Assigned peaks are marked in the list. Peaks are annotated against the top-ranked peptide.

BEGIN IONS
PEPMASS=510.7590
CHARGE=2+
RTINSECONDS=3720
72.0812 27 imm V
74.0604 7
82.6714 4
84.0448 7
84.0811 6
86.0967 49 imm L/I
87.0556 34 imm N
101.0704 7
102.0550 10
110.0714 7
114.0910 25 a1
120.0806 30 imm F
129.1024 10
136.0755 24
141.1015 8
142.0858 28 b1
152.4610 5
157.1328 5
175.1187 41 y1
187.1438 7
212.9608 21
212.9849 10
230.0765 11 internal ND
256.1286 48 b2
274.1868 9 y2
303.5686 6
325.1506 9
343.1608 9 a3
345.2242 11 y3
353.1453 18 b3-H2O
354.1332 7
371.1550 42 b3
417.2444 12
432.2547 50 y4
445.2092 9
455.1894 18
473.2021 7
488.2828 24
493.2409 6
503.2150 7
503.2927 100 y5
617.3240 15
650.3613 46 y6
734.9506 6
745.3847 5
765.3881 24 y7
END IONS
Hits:
#1 (fo)-LNDFASAVR	probable, 90%
Modified residues: formylation on the N-terminus
Cleavages seen: 8 of 8
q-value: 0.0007
Source protein: Cytochrome c oxidase subunit 5A, mitochondrial (COX5A, P00426)
Observed mass: 1019.503 Da
Order not fixed by the main ion series: none

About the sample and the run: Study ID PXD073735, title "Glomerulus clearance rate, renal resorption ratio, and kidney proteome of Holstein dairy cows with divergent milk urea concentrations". The sample was taken from Bos taurus. Experimental condition: strain: German Holstein; material: kidney cortex and medulla; medium: total mixed ration, 15% crude protein. The peptides come from proteins digested with trypsin. The mass spectrometer was Q Exactive HF.